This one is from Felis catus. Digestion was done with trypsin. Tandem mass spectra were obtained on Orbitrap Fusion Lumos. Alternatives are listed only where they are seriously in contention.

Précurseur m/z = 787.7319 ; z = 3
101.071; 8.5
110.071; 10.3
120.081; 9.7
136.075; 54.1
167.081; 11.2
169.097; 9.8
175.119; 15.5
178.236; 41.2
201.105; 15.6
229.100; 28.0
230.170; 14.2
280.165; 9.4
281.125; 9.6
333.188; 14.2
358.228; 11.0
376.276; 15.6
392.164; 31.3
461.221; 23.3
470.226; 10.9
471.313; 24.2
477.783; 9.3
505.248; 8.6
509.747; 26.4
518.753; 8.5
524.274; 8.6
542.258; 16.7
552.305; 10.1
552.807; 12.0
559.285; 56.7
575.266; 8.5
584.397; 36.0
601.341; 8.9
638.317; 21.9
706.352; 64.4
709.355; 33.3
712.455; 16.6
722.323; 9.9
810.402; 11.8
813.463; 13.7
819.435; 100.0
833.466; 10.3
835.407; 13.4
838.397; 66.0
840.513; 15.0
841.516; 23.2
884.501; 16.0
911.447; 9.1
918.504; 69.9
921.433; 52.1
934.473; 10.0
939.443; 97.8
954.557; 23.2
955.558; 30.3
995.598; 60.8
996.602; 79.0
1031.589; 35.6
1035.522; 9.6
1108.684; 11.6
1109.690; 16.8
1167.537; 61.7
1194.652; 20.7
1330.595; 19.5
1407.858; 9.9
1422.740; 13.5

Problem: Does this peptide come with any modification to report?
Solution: Yes, this peptide carries a TMT 6/10/11-plex tag on the N-terminus.

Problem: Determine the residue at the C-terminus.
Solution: Arginine [R].

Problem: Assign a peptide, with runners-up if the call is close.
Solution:
1) (tmt)-YMNAETPMYLVIFPEGTR 0.99

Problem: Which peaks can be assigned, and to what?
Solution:
- immonium F, 120.08
- immonium Y, 136.08
- y1, 175.12
- internal-PM-CO, 201.11
- internal-PM, 229.10
- tag ion, 230.17
- y3, 333.19
- internal-PMY, 392.16
- internal-PMYL, 505.25
- b2, 524.27
- y5-NH3, 542.26
- y5, 559.29
- b3, 638.32
- y6, 706.35
- b4, 709.36
- a5, 810.40
- y7, 819.44
- b5, 838.40
- a6, 911.45
- y8, 918.50
- b6-H2O, 921.43
- b6, 939.44
- y9, 1031.59
- b8, 1167.54
- y10, 1194.65
- b9, 1330.60
- y12, 1422.74
Probably mixed in: (tmt)-LQNLDALTNLTVLSMQSNR, charge 3, m/z 787.43; its peaks: b2 471.31, y6 722.32, b5 813.46, y7 835.41, b6 884.50, y8 934.47, y9 1035.52